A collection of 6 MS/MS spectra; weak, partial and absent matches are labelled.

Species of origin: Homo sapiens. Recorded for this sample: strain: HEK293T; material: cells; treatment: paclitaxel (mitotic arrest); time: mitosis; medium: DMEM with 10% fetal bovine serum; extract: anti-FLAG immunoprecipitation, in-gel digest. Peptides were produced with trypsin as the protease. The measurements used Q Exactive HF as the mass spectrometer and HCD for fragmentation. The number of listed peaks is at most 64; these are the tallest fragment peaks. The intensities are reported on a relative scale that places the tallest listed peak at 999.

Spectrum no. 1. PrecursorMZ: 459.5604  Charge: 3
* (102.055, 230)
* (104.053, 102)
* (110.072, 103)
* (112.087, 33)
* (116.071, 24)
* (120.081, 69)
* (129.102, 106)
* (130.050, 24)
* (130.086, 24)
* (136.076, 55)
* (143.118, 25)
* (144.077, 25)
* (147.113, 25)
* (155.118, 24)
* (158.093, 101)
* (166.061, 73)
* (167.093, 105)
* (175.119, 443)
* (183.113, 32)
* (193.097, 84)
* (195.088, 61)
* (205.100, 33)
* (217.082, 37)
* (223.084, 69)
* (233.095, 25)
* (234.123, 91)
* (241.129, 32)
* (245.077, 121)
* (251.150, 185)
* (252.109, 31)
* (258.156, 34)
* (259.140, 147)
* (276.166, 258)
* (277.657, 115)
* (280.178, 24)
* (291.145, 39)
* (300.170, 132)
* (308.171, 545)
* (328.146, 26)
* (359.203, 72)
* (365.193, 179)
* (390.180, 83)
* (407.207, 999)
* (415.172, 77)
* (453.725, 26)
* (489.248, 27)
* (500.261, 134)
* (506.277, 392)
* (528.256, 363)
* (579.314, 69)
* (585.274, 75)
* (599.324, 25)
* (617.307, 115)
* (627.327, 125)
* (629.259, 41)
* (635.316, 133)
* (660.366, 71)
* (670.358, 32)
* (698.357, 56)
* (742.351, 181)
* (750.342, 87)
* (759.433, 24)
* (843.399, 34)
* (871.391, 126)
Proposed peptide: [Carbamidomethyl]-IHGYVDEVMTR [70%]; IH[Carbamidomethyl]GYVDEVMTR [5%]
These differ only in where the modification sits.
Annotation, assuming the first:
| m/z | ion |
|---|---|
| 102.055 | Imm-E |
| 104.053 | Imm-M |
| 110.072 | Imm-H |
| 112.087 | Imm-R-NH3 |
| 136.076 | Imm-Y |
| 143.118 | a1 |
| 158.093 | y1-NH3 |
| 167.093 | int HG-CO |
| 175.119 | y1 |
| 195.088 | int HG |
| 205.100 | int MT-CO |
| 217.082 | int DE-CO |
| 233.095 | int MT |
| 245.077 | int DE |
| 258.156 | y2-H2O |
| 259.140 | y2-NH3 |
| 276.166 | y2 |
| 280.178 | a2 |
| 308.171 | b2 |
| 365.193 | b3 |
| 390.180 | y3-NH3 |
| 407.207 | y3 |
| 489.248 | y4-NH3 |
| 500.261 | a4 |
| 506.277 | y4 |
| 528.256 | b4 |
| 617.307 | y5-H2O |
| 627.327 | b5 |
| 635.316 | y5 |
| 742.351 | b6 |
| 750.342 | y6 |
| 843.399 | a7 |
| 871.391 | b7 |

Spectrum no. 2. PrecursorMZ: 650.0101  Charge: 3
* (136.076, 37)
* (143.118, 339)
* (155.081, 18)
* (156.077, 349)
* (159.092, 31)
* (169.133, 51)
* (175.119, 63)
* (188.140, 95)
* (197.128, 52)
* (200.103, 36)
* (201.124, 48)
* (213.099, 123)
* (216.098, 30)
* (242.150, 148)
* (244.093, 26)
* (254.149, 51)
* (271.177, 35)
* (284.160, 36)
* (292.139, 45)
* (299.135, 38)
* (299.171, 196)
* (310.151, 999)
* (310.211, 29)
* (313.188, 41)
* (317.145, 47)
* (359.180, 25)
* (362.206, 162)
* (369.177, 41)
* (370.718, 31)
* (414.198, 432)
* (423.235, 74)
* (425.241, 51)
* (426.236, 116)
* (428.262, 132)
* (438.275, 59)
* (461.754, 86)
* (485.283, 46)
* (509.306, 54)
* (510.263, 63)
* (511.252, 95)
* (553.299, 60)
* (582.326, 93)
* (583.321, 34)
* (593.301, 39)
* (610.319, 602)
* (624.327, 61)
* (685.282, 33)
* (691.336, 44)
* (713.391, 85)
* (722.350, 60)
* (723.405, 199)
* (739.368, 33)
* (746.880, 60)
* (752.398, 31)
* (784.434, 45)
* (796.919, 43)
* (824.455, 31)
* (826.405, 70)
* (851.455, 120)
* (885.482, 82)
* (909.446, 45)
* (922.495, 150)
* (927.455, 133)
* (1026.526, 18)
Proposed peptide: [Carbamidomethyl]-IQDPVLQAVTSQTSLPGH [75%]
Annotation:
| m/z | ion |
|---|---|
| 143.118 | a1 |
| 155.081 | int PG |
| 156.077 | y1 |
| 169.133 | int PV-CO |
| 197.128 | int PV |
| 200.103 | int QA |
| 201.124 | int VT |
| 213.099 | y2 |
| 216.098 | int SQ |
| 242.150 | int LQ |
| 244.093 | int QD |
| 271.177 | a2 |
| 292.139 | y3-H2O |
| 299.135 | int TSQ-H2O |
| 299.171 | b2 |
| 310.151 | y3 |
| 310.211 | int PVL |
| 313.188 | int LQA |
| 317.145 | int TSQ |
| 414.198 | b3 |
| 423.235 | y4 |
| 425.241 | int DPVL |
| 509.306 | int PVLQA |
| 510.263 | y5 |
| 511.252 | b4 |
| 582.326 | a5 |
| 610.319 | b5 |
| 722.350 | y7-NH3 |
| 723.405 | b6 |
| 739.368 | y7 |
| 826.405 | y8 |
| 851.455 | b7 |
| 909.446 | y9-H2O |
| 922.495 | b8 |
| 927.455 | y9 |
| 1026.526 | y10 |

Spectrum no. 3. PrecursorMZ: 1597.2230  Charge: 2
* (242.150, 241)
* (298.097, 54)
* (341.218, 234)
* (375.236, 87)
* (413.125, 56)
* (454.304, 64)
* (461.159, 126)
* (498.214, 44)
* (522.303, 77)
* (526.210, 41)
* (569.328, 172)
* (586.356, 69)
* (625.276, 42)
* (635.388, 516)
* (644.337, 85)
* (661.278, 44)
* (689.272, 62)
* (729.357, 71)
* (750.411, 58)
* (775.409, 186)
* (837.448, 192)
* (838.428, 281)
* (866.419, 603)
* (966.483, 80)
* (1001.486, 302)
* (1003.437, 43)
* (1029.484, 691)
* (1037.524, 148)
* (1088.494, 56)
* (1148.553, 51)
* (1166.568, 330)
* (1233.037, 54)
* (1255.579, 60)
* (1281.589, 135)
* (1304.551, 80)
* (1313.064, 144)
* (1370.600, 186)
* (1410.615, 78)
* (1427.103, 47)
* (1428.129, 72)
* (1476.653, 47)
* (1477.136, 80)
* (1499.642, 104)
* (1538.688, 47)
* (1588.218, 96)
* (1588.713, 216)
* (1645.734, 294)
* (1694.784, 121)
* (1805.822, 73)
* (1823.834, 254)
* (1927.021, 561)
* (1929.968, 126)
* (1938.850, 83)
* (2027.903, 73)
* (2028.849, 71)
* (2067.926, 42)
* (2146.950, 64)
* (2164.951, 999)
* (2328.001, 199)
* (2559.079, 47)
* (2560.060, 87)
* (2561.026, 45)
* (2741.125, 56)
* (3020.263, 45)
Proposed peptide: [Carbamidomethyl]-ALVLDC[Carbamidomethyl]HYPEDEVGQEDEAESDIFSIR [75%]
Annotation:
| m/z | ion |
|---|---|
| 242.150 | b2 |
| 298.097 | int C[Carbamidomethyl]H |
| 341.218 | b3 |
| 375.236 | y3 |
| 413.125 | int DC[Carbamidomethyl]H |
| 454.304 | b4 |
| 461.159 | int C[Carbamidomethyl]HY |
| 522.303 | y4 |
| 526.210 | int LDC[Carbamidomethyl]H |
| 569.328 | b5 |
| 635.388 | y5 |
| 729.357 | b6 |
| 750.411 | y6 |
| 837.448 | y7 |
| 838.428 | a7 |
| 866.419 | b7 |
| 966.483 | y8 |
| 1001.486 | a8 |
| 1029.484 | b8 |
| 1037.524 | y9 |
| 1148.553 | y10-H2O |
| 1166.568 | y10 |
| 1233.037 | y21 2+ |
| 1255.579 | b10 |
| 1281.589 | y11 |
| 1304.551 | y22-NH3 2+ |
| 1313.064 | y22 2+ |
| 1370.600 | b11 |
| 1410.615 | y12 |
| 1427.103 | y24 2+ |
| 1476.653 | y25 2+ |
| 1499.642 | b12 |
| 1538.688 | y13 |
| 1588.218 | p-H2O 2+ |
| 1588.713 | p-NH3 2+ |
| 1694.784 | y15 |
| 1805.822 | y16-H2O |
| 1823.834 | y16 |
| 1938.850 | y17 |
| 2067.926 | y18 |
| 2146.950 | y19-H2O |
| 2164.951 | y19 |
| 2328.001 | y20 |
| 2559.079 | b22 |

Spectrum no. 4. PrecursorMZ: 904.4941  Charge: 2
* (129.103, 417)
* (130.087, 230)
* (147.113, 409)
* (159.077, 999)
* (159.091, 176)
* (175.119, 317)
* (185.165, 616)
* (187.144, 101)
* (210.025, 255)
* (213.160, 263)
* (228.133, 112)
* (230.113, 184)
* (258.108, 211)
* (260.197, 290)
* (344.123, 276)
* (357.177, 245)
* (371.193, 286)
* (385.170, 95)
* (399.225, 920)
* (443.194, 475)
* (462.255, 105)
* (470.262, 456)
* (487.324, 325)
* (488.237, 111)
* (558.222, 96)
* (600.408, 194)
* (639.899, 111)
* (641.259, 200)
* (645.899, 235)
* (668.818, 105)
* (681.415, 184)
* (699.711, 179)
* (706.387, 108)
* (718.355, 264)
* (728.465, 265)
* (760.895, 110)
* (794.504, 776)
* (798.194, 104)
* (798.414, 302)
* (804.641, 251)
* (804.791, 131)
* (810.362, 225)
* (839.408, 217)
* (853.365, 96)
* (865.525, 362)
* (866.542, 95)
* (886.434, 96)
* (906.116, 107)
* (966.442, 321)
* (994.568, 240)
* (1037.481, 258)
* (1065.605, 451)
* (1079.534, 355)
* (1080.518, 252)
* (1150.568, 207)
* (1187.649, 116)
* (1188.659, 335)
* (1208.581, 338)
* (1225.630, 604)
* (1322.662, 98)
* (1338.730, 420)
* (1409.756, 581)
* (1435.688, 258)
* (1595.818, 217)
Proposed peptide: LVE[Carbamidomethyl]ALC[Carbamidomethyl]AEHQINLIK [90%]
Modified residues: carbamidomethylation on E3 and carbamidomethylation on C6
From protein: Small ribosomal subunit protein eS12 (RPS12, P25398)
Organism: Homo sapiens
Annotation:
| m/z | ion |
|---|---|
| 129.103 | y1-H2O |
| 130.087 | y1-NH3 |
| 147.113 | y1 |
| 185.165 | a2 |
| 213.160 | b2 |
| 228.133 | int IN |
| 230.113 | int E[Carbamidomethyl]A-CO |
| 258.108 | int E[Carbamidomethyl]A |
| 260.197 | y2 |
| 357.177 | int VE[Carbamidomethyl]A |
| 371.193 | int E[Carbamidomethyl]AL |
| 399.225 | b3 |
| 470.262 | b4 |
| 487.324 | y4 |
| 600.408 | y5 |
| 718.355 | b12 2+ |
| 728.465 | y6 |
| 798.414 | y13 2+ |
| 865.525 | y7 |
| 994.568 | y8 |
| 1065.605 | y9 |
| 1080.518 | b9 |
| 1208.581 | b10 |
| 1225.630 | y10 |
| 1338.730 | y11 |
| 1409.756 | y12 |
| 1435.688 | b12 |
| 1595.818 | y13 |

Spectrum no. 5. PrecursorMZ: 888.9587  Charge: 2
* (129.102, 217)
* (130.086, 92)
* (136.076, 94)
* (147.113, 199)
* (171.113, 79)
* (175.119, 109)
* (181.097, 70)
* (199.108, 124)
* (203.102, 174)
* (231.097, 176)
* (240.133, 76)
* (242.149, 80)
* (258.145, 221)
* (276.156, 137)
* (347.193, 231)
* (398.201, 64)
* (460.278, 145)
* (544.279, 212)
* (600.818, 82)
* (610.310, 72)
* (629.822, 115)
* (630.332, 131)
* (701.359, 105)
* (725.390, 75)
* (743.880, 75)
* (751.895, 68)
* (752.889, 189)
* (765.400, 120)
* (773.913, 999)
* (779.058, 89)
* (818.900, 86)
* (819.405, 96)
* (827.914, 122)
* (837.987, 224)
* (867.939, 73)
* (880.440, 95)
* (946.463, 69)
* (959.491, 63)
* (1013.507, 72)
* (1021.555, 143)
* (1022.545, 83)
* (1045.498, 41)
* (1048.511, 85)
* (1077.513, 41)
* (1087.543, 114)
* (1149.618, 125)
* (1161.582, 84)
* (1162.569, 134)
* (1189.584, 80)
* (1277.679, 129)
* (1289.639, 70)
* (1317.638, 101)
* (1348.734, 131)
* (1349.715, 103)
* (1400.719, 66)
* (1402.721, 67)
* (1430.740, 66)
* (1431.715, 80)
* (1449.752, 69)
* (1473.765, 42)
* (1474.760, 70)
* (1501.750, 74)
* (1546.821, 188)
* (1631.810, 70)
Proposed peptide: no reliable match

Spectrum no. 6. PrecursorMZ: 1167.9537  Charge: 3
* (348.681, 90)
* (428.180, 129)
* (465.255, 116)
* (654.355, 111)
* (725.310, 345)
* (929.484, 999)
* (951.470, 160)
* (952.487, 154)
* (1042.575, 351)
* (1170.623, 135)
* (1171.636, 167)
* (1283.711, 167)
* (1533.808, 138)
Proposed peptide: LLPSDQPAEPNFSTLLTAASYLQLPELAALC[Carbamidomethyl]R at M+2 [55%]
Annotation:
| m/z | ion |
|---|---|
| 428.180 | int PSDQ |
| 465.255 | y8 2+ |
| 654.355 | b6 |
| 929.484 | y8 |
| 951.470 | b9 |
| 1042.575 | y9 |
| 1170.623 | y10 |
| 1171.636 | y10 M+1 |
| 1283.711 | y11 |
| 1533.808 | y13 |